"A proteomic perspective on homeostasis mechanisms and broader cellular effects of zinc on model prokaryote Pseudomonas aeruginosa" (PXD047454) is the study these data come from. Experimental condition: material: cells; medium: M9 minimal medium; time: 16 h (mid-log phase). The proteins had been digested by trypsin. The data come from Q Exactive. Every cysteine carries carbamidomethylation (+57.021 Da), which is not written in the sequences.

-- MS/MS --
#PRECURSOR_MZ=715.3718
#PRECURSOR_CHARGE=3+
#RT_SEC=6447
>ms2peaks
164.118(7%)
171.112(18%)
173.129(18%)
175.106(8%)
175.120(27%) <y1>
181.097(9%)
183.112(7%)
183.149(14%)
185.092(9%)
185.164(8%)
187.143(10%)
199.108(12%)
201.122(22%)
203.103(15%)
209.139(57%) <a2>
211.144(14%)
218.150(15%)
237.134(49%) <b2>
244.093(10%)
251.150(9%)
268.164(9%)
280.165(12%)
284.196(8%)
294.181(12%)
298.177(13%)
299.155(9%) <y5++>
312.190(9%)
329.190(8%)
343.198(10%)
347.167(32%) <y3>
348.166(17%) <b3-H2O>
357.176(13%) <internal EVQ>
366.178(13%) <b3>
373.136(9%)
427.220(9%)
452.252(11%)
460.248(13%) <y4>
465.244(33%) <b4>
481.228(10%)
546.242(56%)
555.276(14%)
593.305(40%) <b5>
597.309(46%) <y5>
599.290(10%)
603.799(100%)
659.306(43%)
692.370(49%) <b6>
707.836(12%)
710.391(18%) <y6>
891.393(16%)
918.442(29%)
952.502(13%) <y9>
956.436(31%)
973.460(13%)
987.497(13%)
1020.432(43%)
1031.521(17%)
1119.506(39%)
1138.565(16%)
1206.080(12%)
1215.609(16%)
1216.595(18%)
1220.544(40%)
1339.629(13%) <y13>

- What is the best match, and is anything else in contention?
  1) HVEVQVLSDGQGNAIHLGDR - probable, 90%

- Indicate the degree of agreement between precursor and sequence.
  A theoretical m/z of 715.3663 puts the error at +7.7 ppm.

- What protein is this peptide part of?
  Biotin carboxylase (accC, P37798), residues 209 to 228.